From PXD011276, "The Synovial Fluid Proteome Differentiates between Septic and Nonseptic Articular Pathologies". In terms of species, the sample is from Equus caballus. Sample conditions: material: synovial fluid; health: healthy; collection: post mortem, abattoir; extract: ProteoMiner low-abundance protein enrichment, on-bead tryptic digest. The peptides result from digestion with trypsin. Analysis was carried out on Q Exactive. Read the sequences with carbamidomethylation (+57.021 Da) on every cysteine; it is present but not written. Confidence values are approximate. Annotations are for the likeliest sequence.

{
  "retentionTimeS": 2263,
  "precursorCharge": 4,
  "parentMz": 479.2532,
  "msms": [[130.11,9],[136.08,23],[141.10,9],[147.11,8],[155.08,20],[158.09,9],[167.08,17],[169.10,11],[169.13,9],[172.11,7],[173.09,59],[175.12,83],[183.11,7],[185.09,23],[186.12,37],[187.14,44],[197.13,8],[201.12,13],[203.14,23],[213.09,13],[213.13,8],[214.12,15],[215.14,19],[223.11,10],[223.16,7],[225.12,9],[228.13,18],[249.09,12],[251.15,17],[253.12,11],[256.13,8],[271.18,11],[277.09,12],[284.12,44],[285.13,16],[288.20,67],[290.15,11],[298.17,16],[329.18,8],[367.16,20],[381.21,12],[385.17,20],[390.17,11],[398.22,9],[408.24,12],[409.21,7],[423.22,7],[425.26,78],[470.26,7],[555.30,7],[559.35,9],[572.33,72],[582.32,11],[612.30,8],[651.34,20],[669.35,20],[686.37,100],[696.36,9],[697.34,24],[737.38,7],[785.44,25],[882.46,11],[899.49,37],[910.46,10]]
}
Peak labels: {"175.12": "y1 +R", "288.20": "y2 +L", "425.26": "y3 +H", "213.13": "y3²⁺", "572.33": "y4 +F", "686.37": "y5 +N", "785.44": "y6 +V", "899.49": "y7 +N", "277.09": "b2 +M[Oxidation]E", "390.17": "b3 +L", "158.09": "y1-NH3", "271.18": "y2-NH3", "408.24": "y3-NH3", "555.30": "y4-NH3", "669.35": "y5-NH3", "882.46": "y7-NH3", "213.09": "b2-CH4SO", "737.38": "b7-CH4SO", "249.09": "a2", "155.08": "internal PG", "186.12": "internal NV-CO", "187.14": "internal TL-CO", "197.13": "internal TL-H2O", "214.12": "internal NV", "215.14": "internal TL", "223.16": "internal HL-CO", "228.13": "internal LN", "251.15": "internal HL", "284.12": "internal PGE", "285.13": "internal FH", "329.18": "internal TLN", "385.17": "internal PGET", "398.22": "internal FHL", "612.30": "internal PGETLN"}
Proposed peptide: M[Oxidation]ELKPGETLNVNFHLR - very strong
PTMs: oxidation on M1
Formula: C84H136N24O25S
Monoisotopic mass: 1912.9829 Da
Mass error: +0.4 ppm
Backbone bonds with an ion: 9 of 15
Organism: Equus caballus
Stretches of unproven order: M1-E2, K4-L9